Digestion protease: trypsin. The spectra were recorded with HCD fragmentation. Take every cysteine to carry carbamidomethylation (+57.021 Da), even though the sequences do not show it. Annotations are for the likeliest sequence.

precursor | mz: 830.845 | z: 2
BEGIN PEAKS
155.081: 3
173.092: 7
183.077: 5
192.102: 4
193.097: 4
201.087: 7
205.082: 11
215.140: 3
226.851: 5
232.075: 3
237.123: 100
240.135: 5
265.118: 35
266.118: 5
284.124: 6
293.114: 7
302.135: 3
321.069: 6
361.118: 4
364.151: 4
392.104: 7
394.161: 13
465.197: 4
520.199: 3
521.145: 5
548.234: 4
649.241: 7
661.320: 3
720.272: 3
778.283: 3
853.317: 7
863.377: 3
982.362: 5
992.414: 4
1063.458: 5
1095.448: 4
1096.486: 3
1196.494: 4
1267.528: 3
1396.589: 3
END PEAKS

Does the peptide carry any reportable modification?
None to report.

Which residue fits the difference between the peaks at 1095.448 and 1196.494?
Difference 101.046, in line with threonine (T) (residue mass 101.048).

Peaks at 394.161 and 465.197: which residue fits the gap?
The two peaks differ by 71.036; this matches alanine (A), residue mass 71.037.

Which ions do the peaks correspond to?
y2+ = 205.082 | y7+ = 853.317 | y8+ = 982.362 | y9+ = 1095.448 | y9++ = 548.234 | y10+ = 1196.494 | y11+ = 1267.528 | y12+ = 1396.589 | b2+ = 265.118 | b3+ = 394.161 | b4+ = 465.197 | b9+ = 1096.486 | b6-H2O+ = 661.320 | a2+ = 237.123 | int AT-H2O = 155.081 | int AT = 173.092 | int EA-H2O = 183.077 | int EA = 201.087 | int TL = 215.140 | int CA = 232.075 | int EAT-H2O = 284.124 | int YE = 293.114 | int EAT = 302.135 | int CC = 321.069 | int CAE = 361.118 | int YEA = 364.151 | int CCA = 392.104 | int KCCA = 520.199 | int CCAE = 521.145

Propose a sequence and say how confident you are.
{"TYEATLEKCCAEAD": 0.99}

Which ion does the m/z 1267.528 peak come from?
For m/z 1267.528, the assignment is y11+: the last 11 residues (ATLEKCCAEAD), charge 1+.